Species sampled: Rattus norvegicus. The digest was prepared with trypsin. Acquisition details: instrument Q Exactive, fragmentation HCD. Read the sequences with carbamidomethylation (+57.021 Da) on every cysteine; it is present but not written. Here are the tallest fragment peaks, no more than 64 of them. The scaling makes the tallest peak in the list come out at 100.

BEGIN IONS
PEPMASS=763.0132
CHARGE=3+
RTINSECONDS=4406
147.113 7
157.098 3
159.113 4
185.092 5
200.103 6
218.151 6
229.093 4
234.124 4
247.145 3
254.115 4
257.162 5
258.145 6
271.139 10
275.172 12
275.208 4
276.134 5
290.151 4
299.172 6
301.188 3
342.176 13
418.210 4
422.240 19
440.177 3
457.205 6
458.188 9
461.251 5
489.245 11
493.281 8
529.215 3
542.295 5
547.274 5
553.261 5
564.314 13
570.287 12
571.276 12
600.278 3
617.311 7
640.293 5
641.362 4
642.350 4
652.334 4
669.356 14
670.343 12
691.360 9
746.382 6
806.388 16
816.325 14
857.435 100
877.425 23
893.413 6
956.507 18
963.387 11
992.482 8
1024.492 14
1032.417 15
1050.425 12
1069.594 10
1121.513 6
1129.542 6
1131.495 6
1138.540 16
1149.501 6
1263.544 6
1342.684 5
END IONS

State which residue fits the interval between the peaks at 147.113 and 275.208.
The match is lysine (K): gap 128.095, residue mass 128.095.

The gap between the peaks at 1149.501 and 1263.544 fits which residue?
With a residue mass of 114.043, asparagine (N) matches the gap of 114.043.

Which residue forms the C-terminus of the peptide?
That is lysine (K).

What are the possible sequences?
NNYHSEAFSVNFADSEEAKK
How sure: 99%
Also possible: none

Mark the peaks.
147.113 y1, 229.093 b2, 275.208 y2, 529.215 b4, 691.360 y6, 806.388 y7, 816.325 b7, 877.425 y8, 963.387 b8, 1024.492 y9, 1032.417 b9-18, 1050.425 b9, 1121.513 y10-17, 1131.495 b10-18, 1138.540 y10, 1149.501 b10, 1263.544 b11

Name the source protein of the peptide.
Alpha-1-antiproteinase (Serpina1, P17475), residues 154 to 173; the same sequence is also encoded elsewhere (other genes: 1).

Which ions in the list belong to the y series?
y1, y2, y6, y7, y8, y9 and y10.